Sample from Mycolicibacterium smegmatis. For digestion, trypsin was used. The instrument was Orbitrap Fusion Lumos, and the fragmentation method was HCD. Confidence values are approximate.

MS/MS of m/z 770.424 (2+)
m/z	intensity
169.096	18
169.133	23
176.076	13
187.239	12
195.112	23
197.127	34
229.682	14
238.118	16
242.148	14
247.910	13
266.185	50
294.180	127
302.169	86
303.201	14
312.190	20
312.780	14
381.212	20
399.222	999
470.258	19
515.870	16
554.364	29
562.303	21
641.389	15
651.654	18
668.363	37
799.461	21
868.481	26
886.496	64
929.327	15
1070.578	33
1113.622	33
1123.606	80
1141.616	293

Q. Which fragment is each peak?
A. 302.169 is y3 +PVS, 399.222 is y4 +P, 470.258 is y5 +A, 554.364 is b6, 641.389 is b7 +S, 799.461 is b9 +TG, 886.496 is b10 +S, 1070.578 is b12 +PS, 1141.616 is b13 +A, 668.363 is b15++ +PP, 381.212 is y4-H2O, 868.481 is b10-H2O, 1123.606 is b13-H2O, 562.303 is b13-H2O++, 1113.622 is a13, 169.096 is internal AP, 169.133 is internal PV-CO, 195.112 is internal PP, 197.127 is internal PV, 242.148 is internal LGA, 294.180 is internal PPV

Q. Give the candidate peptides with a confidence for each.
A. KLGAALSTGSPSAPPVS (confidence 0.99)

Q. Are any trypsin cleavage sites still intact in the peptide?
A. The enzyme failed to cut after K1, giving a count of 1.

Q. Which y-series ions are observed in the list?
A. y3, y4 and y5.

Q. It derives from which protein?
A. Conserved membrane protein (MSMEI_3152, I7G8U4), residues 189 to 205; it is shared, with other genes numbering 1.

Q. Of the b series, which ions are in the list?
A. b6, b7, b9, b10, b12, b13 and b15.